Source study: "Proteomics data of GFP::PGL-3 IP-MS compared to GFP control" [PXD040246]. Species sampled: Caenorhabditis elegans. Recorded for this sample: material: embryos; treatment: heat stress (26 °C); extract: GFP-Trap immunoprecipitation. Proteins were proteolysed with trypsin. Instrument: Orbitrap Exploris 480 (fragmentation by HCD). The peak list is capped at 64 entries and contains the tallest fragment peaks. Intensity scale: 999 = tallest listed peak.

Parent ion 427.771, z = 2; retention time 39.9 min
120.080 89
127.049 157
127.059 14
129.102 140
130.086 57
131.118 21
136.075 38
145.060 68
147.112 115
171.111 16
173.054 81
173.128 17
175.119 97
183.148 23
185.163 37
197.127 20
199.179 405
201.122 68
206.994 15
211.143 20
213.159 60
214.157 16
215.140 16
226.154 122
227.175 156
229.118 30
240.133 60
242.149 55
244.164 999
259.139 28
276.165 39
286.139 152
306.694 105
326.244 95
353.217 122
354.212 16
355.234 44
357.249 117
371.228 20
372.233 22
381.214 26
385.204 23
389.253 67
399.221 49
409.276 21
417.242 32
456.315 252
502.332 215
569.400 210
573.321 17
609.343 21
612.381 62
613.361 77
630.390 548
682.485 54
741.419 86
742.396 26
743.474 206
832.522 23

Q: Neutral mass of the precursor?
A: Mass (neutral) 853.527 Da, computed as (m/z − 1.00728) × 2.

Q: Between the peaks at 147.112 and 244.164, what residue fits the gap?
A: The distance between the peaks is 97.052, which fits the residue mass of proline (P), 97.053.

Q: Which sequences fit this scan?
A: GDLIVIPK
ID confidence: 99%

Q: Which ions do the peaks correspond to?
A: {"y1-H2O": 129.102, "y1-NH3": 130.086, "a2": 145.060, "y1": 147.112, "b2": 173.054, "y2-H2O": 226.154, "y2": 244.164, "b3": 286.139, "int(LIV)": 326.244, "y3": 357.249, "a4": 371.228, "b4-H2O": 381.214, "b4": 399.221, "y4": 456.315, "y5": 569.400, "y6": 682.485}

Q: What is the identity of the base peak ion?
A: m/z 244.164 corresponds to y2, i.e. the last 2 residues (PK), charge 1+.

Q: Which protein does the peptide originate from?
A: Probable inactive acireductone dioxygenase 1 (T01D1.4, P91416), residues 123 to 130; it is shared, with other genes numbering 1.

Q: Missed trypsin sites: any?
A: None.